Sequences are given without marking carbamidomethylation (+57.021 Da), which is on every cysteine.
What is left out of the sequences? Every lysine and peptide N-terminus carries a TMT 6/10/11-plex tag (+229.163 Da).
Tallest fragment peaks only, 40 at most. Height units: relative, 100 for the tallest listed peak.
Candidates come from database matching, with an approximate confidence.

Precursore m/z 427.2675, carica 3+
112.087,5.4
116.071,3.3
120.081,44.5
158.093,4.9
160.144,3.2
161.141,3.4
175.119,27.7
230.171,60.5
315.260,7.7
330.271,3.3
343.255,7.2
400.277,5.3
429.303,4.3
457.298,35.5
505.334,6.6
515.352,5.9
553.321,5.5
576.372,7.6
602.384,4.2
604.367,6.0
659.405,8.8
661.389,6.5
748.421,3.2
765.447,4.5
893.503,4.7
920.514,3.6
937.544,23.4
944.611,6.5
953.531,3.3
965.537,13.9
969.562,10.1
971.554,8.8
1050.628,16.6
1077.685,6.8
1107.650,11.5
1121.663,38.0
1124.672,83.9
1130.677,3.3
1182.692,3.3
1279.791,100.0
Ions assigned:
175.119  y(1) +R
937.544  y(7)
343.255  b(1) +L
400.277  b(2) +G
457.298  b(3) +G
604.367  b(4) +F
661.389  b(5) +G
748.421  b(6) +S
158.093  y(1)-NH3
515.352  y(2)-NH3
602.384  y(3)-NH3
659.405  y(4)-NH3
920.514  y(7)-NH3
315.260  a(1)
429.303  a(3)
576.372  a(4)
1279.791  prec
112.087  imm(R-NH3)
120.081  imm(F)
230.171  cleaved tag
Call: LGGFGSKR
Chance of being right: 99%
Modifications: only the fixed ones
Molecular formula: C52[13C]8H100N14[15N]2O14
Monoisotopic mass: 1278.7814 Da
Mass error: -0.6 ppm
Explained intensity: 61%
Bond coverage: 7 of 7
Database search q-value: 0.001
Protein match: Chromodomain-helicase-DNA-binding protein 4 (CHD4, Q14839)
Position in protein: 298-305
Species: Homo sapiens
Neutral mass: 1278.781 Da

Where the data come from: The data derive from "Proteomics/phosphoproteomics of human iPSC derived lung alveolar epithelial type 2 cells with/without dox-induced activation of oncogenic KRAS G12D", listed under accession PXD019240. Source organism: Homo sapiens. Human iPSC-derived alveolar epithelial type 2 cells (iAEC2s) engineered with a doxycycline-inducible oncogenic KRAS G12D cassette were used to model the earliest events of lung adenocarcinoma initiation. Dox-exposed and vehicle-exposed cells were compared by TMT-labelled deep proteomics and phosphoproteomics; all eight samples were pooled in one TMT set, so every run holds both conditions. Recorded for this sample: strain: iPSC line with NKX2-1 GFP and SFTPC tdTomato reporters; material: iPSC-derived alveolar epithelial type 2 cells; genotype: doxycycline-inducible KRAS G12D in AAVS1; extract: whole proteome; tmt mix: doxycycline vs vehicle. The digestion used trypsin. Instrument = Q Exactive HF-X. These are deconvoluted peaks, so an ion of higher charge, the precursor included, can appear at its 1+ m/z.